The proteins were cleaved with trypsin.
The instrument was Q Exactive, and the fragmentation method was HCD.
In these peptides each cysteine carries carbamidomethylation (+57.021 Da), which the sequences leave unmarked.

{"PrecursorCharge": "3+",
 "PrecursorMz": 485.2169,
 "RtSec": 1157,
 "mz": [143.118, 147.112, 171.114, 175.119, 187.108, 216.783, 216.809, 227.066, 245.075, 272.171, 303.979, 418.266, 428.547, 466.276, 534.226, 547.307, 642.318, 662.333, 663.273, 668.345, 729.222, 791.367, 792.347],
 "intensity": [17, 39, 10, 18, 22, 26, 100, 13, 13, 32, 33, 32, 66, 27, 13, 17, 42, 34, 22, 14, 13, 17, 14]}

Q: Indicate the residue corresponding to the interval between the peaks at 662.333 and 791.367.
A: The gap amounts to 129.034; the matching residue is glutamate (E) at residue mass 129.043.

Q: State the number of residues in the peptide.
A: It contains 12 residues.

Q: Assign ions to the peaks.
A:
  147.11 y1 +K
  418.27 y4 +SAL
  547.31 y5 +E
  662.33 y6 +D
  791.37 y7 +E
  534.23 b4
  663.27 b5 +E

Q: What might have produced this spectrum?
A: KM(ox)EEEEDESALK
Confidence: confident, 99%

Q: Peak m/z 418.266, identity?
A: It is y4 at m/z 418.266: the last 4 residues (SALK), charge 1+.

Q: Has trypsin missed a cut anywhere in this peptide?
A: The number of missed sites is 1: after K1.

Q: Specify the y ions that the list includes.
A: y1, y4, y5, y6 and y7.